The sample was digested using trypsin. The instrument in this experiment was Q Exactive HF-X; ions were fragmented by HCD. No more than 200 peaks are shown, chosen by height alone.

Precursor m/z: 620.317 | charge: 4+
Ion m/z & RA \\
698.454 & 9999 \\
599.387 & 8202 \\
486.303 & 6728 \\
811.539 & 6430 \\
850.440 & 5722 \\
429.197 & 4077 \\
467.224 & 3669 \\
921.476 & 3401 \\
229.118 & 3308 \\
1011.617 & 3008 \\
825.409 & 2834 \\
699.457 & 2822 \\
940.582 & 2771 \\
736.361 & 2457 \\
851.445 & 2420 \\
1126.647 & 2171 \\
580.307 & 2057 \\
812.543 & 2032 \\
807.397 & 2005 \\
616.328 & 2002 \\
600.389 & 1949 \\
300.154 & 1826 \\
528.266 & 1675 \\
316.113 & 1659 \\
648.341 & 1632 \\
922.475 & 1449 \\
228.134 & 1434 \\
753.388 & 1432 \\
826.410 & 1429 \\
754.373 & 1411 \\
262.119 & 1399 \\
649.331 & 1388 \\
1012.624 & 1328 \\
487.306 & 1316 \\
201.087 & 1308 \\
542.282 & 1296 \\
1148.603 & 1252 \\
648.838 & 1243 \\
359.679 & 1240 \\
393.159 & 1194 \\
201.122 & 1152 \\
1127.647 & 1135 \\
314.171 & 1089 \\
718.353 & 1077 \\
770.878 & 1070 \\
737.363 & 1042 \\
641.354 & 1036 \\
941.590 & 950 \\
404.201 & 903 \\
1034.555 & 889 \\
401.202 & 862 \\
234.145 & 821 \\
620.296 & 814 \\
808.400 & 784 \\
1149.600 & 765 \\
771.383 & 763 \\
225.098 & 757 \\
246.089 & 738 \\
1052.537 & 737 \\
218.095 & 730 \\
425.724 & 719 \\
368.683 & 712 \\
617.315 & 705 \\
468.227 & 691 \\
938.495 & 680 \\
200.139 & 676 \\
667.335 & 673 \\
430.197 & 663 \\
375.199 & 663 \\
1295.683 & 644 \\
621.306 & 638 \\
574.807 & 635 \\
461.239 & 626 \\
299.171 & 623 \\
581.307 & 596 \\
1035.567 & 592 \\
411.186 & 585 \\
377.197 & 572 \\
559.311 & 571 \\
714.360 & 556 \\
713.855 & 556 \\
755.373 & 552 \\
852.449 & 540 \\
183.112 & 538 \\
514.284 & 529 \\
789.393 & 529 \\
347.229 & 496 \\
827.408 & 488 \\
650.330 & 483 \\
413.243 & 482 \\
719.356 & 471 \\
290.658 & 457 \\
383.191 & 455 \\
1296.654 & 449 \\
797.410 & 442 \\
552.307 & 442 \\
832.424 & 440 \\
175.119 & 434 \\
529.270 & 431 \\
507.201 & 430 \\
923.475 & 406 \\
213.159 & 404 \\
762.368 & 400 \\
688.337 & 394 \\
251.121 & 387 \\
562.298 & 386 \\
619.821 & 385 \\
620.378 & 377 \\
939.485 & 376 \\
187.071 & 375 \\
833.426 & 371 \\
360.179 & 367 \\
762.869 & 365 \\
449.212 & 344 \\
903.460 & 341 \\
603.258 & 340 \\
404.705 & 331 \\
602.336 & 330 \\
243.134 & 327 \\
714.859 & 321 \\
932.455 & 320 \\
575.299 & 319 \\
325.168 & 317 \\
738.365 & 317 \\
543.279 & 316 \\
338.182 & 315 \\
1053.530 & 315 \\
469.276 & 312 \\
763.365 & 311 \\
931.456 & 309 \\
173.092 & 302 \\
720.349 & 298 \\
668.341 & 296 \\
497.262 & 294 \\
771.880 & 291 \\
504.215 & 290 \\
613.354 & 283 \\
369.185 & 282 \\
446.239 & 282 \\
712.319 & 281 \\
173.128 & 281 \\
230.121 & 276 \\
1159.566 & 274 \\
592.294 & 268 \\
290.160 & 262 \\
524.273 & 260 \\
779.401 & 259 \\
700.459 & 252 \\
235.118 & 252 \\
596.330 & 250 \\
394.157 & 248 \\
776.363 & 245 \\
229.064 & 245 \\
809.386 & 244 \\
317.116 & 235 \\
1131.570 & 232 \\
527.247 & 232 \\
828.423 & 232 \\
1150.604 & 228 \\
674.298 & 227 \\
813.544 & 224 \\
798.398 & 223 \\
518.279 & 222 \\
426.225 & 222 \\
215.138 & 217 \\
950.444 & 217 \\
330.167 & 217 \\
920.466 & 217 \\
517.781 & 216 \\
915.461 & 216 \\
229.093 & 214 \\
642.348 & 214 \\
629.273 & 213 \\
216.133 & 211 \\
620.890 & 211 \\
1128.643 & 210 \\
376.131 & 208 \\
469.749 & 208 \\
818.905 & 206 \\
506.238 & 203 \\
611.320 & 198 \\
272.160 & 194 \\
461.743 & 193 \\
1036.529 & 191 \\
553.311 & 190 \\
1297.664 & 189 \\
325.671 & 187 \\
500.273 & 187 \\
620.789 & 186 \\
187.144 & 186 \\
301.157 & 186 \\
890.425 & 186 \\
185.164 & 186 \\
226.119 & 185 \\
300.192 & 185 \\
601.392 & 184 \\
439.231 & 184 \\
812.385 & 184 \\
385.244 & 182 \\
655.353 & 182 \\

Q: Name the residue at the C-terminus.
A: K = lysine.

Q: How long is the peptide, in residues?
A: It contains 23 residues.

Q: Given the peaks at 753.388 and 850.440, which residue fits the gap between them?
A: The interval measures 97.052 and matches proline (P), residue mass 97.053.

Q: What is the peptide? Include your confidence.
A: HSLEISSALNMFNIAPHGPDISK, probability 99%

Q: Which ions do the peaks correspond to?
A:
y2-H2O 216.133
b2 225.098
y2 234.145
SAL internal 272.160
b5++ 290.658
ALN internal 299.171
y6-NH3++ 300.154
b6-H2O++ 325.168
b6-H2O++ isotope 325.671
SLE internal 330.167
b3 338.182
y3 347.229
b7-H2O++ 368.683
b7-H2O++ isotope 369.185
FNI internal 375.199
y7++ 377.197
GPDI internal 383.191
NMF internal 393.159
b8-H2O++ 404.201
b8-H2O++ isotope 404.705
y8++ 425.724
y8++ isotope 426.225
a4 439.231
FNIA internal 446.239
b4-H2O 449.212
y9++ 461.239
y9++ isotope 461.743
b4 467.224
b4 isotope 468.227
b9++ 469.749
LNMF internal 506.238
NMFN internal 507.201
y10++ 517.781
y10++ isotope 518.279
y5-NH3 542.282
y5 559.311
b5-H2O 562.298
y11++ 574.807
b5 580.307
b5 isotope 581.307
b11++ 592.294
y6 616.328
y12++ 648.341
y12++ isotope 648.838
b6-H2O 649.331
b6-H2O isotope 650.330
b6 667.335
b6 isotope 668.341
y13++ 713.855
y20+++ 714.360
b7-H2O 736.361
b7-H2O isotope 737.363
b7-H2O 2nd isotope 738.365
y7 753.388
b7 754.373
b7 isotope 755.373
y14-NH3++ 762.368
y14-NH3++ isotope 762.869
y14-NH3++ 2nd isotope 763.365
y14++ 770.878
y14++ isotope 771.383
y14++ 2nd isotope 771.880
a8 797.410
b8-H2O 807.397
b8-H2O isotope 808.400
y15-NH3++ 818.905
b8 825.409
b8 isotope 826.410
b8 2nd isotope 827.408
y8-H2O 832.424
y8-H2O isotope 833.426
y8 850.440
y8 isotope 851.445
y8 2nd isotope 852.449
y9-H2O 903.460
y9 921.476
y9 isotope 922.475
y9 2nd isotope 923.475
b9 938.495
y10 1034.555
y10 isotope 1035.567
b10 1052.537
y11-NH3 1131.570
y11 1148.603
y11 isotope 1149.600
y11 2nd isotope 1150.604
y12 1295.683
Probably mixed in: IDAELVLPTIR (2+), giving y1 175.119, b2 229.118, b4 429.197, y4 486.303, y5 599.387, b6 641.354, y6 698.454, y7 811.539, y8 940.582, y9 1011.617, y10 1126.647